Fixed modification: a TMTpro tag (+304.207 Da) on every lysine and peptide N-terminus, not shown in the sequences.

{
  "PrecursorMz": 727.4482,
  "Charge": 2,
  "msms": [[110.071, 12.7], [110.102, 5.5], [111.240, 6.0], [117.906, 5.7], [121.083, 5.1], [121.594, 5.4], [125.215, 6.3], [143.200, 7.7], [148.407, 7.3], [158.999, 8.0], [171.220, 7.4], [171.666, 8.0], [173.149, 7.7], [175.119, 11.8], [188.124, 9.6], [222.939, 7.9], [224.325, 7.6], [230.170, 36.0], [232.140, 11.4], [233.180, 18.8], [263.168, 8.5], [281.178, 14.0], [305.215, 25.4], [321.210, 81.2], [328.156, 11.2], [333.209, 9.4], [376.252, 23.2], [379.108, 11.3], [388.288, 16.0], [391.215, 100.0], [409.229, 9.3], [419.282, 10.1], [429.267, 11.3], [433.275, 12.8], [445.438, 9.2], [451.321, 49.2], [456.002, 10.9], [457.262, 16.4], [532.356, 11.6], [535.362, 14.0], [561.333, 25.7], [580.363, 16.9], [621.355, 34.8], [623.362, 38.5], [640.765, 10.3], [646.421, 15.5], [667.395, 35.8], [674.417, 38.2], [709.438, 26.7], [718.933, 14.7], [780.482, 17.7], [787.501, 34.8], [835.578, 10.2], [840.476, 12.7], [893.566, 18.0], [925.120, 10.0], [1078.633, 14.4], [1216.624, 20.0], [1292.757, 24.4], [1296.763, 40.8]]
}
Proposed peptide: AGQLISEK
Est. probability: 99%
Calculated monoisotopic mass: 1452.8797 Da; Precursor mass error: +1.5 ppm; Backbone bonds with an ion: 7 of 7; Protein match: Nebulin-related-anchoring protein (Nrap, Q80XB4); Protein positions: 706-713
Peak assignments:
305.215: tag ion
376.252: b1
433.275: b2
451.321: y1
561.333: b3
580.363: y2
646.421: a4
667.395: y3
674.417: b4
718.933: parent-17^2+
780.482: y4
787.501: b5
893.566: y5

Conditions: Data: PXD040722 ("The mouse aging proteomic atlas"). The sample comes from Mus musculus. Recorded for this sample: strain: C57BL/6J; genotype: wild type; mixed in run: ages 6, 15, 24 and 30 months. Digested with trypsin. The peptides were measured on Orbitrap Fusion Lumos.